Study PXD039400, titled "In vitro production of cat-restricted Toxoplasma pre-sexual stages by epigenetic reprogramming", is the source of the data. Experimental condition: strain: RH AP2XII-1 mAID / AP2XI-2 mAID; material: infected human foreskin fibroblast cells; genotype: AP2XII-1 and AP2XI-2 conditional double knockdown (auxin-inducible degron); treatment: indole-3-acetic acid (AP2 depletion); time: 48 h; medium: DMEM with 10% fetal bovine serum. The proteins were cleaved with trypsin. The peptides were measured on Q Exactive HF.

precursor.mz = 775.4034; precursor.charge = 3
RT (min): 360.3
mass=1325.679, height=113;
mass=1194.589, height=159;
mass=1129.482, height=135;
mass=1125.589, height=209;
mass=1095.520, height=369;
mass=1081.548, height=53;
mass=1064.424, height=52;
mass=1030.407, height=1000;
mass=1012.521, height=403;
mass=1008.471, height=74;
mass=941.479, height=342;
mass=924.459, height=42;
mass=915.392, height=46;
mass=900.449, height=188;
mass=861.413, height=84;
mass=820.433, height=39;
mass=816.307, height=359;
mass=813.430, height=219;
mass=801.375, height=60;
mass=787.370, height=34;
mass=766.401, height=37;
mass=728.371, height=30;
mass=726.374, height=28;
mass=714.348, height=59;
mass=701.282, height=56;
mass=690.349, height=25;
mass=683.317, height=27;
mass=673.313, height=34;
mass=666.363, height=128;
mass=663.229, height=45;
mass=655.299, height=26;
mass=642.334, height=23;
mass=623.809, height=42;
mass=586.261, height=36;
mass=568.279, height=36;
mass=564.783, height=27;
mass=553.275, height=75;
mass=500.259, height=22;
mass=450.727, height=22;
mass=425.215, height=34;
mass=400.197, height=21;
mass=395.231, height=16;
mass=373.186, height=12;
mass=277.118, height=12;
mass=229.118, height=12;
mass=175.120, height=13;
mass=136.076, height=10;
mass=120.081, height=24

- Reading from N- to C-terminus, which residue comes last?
  Arginine, written R.

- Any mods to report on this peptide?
  No.

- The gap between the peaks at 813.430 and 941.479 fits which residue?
  The residue mass of glutamine (Q) is 128.059, which matches the gap of 128.049.

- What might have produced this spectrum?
  ISSQGEAQVVEALAQFLQYSR
Confidence: secure
Runners-up: none

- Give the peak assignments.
  175.120: y1; 425.215: y3; 553.275: y4; 666.363: y5; 813.430: y6; 941.479: y7; 1012.521: y8; 1125.589: y9; 1325.679: y11; 673.313: b7; 801.375: b8; 900.449: b9; 924.459: y7-NH3; 655.299: b7-H2O; 120.081: Imm-F; 136.076: Imm-Y

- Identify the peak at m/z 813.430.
  The peak at m/z 813.430 belongs to y6, i.e. the last 6 residues (FLQYSR), charge 1+.

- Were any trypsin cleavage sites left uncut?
  Zero.

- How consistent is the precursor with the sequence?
  By calculation the m/z is 775.4009, which means an error of +3.2 ppm.

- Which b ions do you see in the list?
  b7, b8 and b9.